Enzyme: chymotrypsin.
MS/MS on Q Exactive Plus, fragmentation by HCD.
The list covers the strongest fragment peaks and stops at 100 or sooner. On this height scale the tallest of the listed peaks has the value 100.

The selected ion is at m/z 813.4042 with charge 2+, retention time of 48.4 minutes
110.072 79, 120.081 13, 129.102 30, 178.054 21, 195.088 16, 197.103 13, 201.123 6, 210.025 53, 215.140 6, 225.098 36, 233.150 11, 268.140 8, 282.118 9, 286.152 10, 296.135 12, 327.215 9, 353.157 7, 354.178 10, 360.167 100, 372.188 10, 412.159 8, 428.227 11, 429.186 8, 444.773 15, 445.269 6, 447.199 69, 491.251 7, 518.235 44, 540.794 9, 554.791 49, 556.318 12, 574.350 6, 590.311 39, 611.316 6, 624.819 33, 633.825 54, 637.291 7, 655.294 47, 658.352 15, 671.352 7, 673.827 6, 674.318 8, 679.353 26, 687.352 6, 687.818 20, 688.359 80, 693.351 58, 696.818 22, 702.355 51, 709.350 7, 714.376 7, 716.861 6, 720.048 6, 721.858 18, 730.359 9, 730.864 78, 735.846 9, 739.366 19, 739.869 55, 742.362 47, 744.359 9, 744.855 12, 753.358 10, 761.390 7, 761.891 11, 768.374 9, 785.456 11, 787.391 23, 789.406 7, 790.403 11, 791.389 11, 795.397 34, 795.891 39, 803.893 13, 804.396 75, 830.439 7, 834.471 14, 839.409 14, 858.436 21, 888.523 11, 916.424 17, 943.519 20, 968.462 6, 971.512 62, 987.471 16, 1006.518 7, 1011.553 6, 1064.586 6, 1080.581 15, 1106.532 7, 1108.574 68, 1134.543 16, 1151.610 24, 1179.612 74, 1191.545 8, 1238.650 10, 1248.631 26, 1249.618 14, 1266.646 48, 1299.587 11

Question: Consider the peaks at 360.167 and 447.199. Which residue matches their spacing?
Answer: The gap amounts to 87.032; the matching residue is serine (S) at residue mass 87.032.

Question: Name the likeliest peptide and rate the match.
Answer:
1) GLRTTEEALHASHGF	0.99

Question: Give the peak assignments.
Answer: H immonium (110.072); F immonium (120.081); int HG (195.088); int SH-CO (197.103); int SH (225.098); int SHG (282.118); int HAS (296.135); b(3) (327.215); int ASHG (353.157); y(3) (360.167); y(4)-H2O (429.186); y(4) (447.199); y(5) (518.235); b(10)++ (554.791); b(11)++ (590.311); b(12)-H2O++ (624.819); b(12)++ (633.825); y(6)-H2O (637.291); y(6) (655.294); b(6) (658.352); b(13)-H2O++ (693.351); b(13)++ (702.355); b(14)-H2O++ (721.858); b(14)++ (730.864); y(7) (768.374); b(7) (787.391); p-H2O++ (804.396); a(8) (830.439); y(8) (839.409); b(8) (858.436); a(9) (943.519); y(9) (968.462); b(9) (971.512); a(10) (1080.581); b(10) (1108.574); a(11) (1151.610); b(11) (1179.612); a(12) (1238.650); b(12)-H2O (1248.631); b(12)-NH3 (1249.618); b(12) (1266.646); y(12) (1299.587)

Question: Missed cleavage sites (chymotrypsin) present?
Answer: After L2 and L9; 2 in total.